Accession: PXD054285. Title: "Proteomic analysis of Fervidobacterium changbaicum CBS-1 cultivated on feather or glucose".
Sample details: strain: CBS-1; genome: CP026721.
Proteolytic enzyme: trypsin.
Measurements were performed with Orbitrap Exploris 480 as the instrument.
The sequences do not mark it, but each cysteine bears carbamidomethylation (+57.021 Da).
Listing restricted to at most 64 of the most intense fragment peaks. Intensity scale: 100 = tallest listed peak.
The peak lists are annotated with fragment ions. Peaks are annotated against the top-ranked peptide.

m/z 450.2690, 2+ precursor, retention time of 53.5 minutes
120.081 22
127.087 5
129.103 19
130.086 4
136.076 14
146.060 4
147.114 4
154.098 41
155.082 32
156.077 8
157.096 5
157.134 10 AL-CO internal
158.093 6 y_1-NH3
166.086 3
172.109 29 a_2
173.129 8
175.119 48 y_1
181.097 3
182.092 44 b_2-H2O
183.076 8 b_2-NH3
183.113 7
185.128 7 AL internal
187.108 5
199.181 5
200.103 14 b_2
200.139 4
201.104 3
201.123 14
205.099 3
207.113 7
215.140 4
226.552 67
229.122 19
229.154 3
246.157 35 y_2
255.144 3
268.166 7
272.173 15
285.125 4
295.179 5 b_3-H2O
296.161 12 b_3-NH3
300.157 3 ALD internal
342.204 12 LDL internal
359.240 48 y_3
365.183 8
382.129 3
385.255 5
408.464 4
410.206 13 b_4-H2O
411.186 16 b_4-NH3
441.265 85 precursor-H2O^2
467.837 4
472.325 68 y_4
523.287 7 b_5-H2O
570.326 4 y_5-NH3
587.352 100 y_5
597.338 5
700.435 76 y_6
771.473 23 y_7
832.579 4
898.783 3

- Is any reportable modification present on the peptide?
  No, none.

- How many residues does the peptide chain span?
  A total of 8 residues.

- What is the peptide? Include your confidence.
  - QALDLIAR: almost certain